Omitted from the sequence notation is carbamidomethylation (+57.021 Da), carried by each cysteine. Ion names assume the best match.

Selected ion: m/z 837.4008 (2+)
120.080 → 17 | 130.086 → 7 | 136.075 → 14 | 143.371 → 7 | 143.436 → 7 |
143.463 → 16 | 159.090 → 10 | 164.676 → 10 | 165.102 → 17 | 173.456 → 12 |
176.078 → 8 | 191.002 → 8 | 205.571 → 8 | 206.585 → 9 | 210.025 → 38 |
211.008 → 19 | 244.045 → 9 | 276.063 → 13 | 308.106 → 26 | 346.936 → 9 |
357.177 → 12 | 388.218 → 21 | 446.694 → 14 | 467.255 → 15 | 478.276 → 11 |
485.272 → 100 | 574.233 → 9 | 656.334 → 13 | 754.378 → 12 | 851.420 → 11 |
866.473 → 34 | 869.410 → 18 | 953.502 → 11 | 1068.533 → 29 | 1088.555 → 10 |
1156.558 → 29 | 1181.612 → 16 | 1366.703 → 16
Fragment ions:
ion	m/z
y4	388.22
y5	485.27
y7	656.33
y9	866.47
y10	953.50
y11	1068.53
y12	1181.61
y14	1366.70
b2	308.11
y1-NH3	130.09
y5-H2O	467.26
internal-QLD	357.18
Imm-F	120.08
Match: FCGQLDSPLGNPPGSK
Conf.: 99%
Chemical formula: C72H112N20O24S; Error: -0.5 ppm; Intensity explained: 49%; Bonds covered: 8 of 15; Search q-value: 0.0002; Measured neutral mass: 1672.787 Da

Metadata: Digest: trypsin. The mass spectrometer used was Orbitrap Fusion, with HCD as the fragmentation method.